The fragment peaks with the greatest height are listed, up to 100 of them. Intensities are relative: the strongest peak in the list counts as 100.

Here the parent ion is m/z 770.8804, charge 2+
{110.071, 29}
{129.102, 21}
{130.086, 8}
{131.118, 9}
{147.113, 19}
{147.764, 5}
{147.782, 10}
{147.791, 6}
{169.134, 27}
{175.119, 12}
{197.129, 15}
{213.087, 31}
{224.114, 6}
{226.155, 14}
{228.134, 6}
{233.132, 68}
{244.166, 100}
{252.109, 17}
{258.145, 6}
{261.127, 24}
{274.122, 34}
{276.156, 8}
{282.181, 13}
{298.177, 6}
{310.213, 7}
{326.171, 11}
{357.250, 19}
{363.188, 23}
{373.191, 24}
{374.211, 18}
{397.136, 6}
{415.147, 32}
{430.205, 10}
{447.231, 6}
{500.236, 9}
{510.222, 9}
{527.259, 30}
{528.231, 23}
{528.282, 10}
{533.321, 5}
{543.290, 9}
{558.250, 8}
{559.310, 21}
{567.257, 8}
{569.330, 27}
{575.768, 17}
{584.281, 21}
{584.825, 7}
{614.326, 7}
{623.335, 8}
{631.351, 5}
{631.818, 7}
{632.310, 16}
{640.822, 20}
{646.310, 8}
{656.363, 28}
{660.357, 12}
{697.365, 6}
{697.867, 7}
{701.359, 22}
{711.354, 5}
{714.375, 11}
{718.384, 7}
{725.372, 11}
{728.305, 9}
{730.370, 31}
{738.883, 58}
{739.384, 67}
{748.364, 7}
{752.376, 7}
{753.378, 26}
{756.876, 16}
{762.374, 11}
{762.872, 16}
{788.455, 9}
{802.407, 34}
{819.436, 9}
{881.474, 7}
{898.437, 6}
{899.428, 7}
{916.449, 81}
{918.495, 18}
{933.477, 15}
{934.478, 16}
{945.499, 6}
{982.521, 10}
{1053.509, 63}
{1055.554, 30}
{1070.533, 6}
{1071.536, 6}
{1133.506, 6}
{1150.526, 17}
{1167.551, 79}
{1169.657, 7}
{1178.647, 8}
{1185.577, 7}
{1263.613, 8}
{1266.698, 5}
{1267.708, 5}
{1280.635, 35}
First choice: (+42.01)-FLSHKDDSPDLPK
Chance of being right: 90%
Other possibilities: nothing close
Modifications: acetylation on the N-terminus; Molecular formula: C69H105N17O23; Error: -6.9 ppm; Intensity explained: 19%; Bond coverage: 6 of 12; Precursor neutral mass: 1539.746 Da; Order taken from the database: F1-H4, K5-D7, P9-D10
Interpreted peaks:
imm. H: 110.071
y1-H2O: 129.102
y1-NH3: 130.086
y1: 147.113
y2-H2O: 226.155
y2: 244.166
y3: 357.250
b4: 527.259
y5: 569.330
y6: 656.363
b6-H2O: 752.376
p-NH3(2+): 762.374
p-NH3(2+) isotope: 762.872

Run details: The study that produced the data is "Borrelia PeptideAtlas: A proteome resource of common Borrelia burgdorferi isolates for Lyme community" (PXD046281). The sample was sourced from Borreliella burgdorferi. Experimental condition: run type: fraction series; strain: B31-5A4; extract: total proteome, high pH reversed-phase fractionation; fraction: fraction 8.